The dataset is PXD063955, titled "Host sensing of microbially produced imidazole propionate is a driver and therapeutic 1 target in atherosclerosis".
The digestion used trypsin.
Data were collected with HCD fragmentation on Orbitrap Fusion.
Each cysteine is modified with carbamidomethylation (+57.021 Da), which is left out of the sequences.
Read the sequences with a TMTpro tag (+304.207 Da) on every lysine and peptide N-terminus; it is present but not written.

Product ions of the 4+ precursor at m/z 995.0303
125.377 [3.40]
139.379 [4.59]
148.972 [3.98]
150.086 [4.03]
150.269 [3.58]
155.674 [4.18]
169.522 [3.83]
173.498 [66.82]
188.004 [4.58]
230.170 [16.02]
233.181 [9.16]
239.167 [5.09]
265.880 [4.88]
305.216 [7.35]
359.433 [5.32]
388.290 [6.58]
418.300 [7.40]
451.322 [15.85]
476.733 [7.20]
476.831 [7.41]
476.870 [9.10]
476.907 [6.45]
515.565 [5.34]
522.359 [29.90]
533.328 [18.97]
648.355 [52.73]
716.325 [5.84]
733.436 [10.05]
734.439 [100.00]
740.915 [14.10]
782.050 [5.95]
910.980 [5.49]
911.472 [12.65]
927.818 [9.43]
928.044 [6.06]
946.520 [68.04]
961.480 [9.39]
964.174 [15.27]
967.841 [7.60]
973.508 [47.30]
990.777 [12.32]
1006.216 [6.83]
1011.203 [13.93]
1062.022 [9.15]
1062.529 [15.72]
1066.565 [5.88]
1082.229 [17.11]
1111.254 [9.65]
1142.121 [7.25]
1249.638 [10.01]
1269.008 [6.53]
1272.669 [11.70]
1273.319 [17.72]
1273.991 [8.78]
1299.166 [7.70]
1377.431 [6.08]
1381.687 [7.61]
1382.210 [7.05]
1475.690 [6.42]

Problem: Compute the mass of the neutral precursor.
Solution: 3976.092 Da [(m/z − 1.00728) × 4].

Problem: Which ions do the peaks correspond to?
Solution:
451.322: y1
522.359: y2
734.439: y4
946.520: y6
928.044: y11^2
1006.216: y18^3
418.300: b1
533.328: b2
648.355: b3
961.480: b6
740.915: b8^2
911.472: b11^2
1062.022: b13^2
927.818: b16^3
973.508: b17^3
1011.203: b18^3
990.777: prec-NH3^4
305.216: cleaved tag
1062.529: b13^2 iso1

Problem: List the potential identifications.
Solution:
#1 IDDPTDSKPEDWDKPEHIPDPDAK (confidence 99%)

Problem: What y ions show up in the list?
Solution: y1, y2, y4, y6, y11 and y18.

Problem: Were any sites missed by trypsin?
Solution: None were missed.